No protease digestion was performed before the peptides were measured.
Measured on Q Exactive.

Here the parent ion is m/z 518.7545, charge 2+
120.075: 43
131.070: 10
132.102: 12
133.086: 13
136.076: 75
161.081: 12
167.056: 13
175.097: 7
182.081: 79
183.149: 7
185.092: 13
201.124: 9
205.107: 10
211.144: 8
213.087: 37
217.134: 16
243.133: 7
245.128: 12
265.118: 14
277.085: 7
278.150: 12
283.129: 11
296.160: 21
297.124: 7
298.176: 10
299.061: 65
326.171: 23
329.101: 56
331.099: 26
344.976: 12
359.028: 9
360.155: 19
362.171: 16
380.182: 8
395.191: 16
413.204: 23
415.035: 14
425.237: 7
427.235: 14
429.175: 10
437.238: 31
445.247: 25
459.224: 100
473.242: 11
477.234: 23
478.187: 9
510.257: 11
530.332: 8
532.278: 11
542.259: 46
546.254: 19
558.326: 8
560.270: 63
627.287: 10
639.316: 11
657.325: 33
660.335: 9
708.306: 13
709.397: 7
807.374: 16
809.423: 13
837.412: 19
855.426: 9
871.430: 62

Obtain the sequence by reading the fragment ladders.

The 2+ precursor at m/z 518.7545 corresponds to a neutral mass of 1035.494 Da.

y-ion ladder, read starting at the C-terminus, from H2O plus a proton (19.018):
y1 182.081: +163.063 = Y
y2 283.129: +101.048 = T
y3 380.182: +97.053 = P
y4 477.234: +97.052 = P
From: last y ion; to: whole peptide (MH+); difference: 559.27 = an open gap

b ladder from the N-terminus, baseline proton = 1.007:
b2 245.128: +244.121 = a mass that would fit F + P, or L/I + M
b3 360.155: +115.027 = D
b4 473.242: +113.087 = L/I
b5 560.270: +87.028 = S
b6 657.325: +97.055 = P
b8 855.426: +198.101 = a mass that would fit P + T
From the last b ion to the whole peptide (MH+, less water): 163.07 = Y

Result: {244.121}DLSPPTY, incomplete where a mass is shown. Each L may be isoleucine.

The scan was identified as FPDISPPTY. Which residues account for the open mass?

244.121: FP, 244.121 by calculation
The peptide's calculated mass is 1035.491 Da.

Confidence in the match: 95%
Peak annotations: 136.076 = imm Y, 182.081 = y1, 185.092 = int. SP, 201.124 = int. IS, 213.087 = int. PD, 217.134 = a2, 245.128 = b2, 265.118 = y2-H2O, 278.150 = int. PPT-H2O, 283.129 = y2, 296.160 = int. PPT, 298.176 = int. ISP, 326.171 = int. PDI, 360.155 = b3, 362.171 = y3-H2O, 380.182 = y3, 413.204 = int. PDIS, 445.247 = a4, 459.224 = y4-H2O, 473.242 = b4, 477.234 = y4, 510.257 = int. PDISP, 532.278 = a5, 542.259 = b5-H2O, 546.254 = y5-H2O, 560.270 = b5, 639.316 = b6-H2O, 657.325 = b6, 837.412 = b8-H2O, 855.426 = b8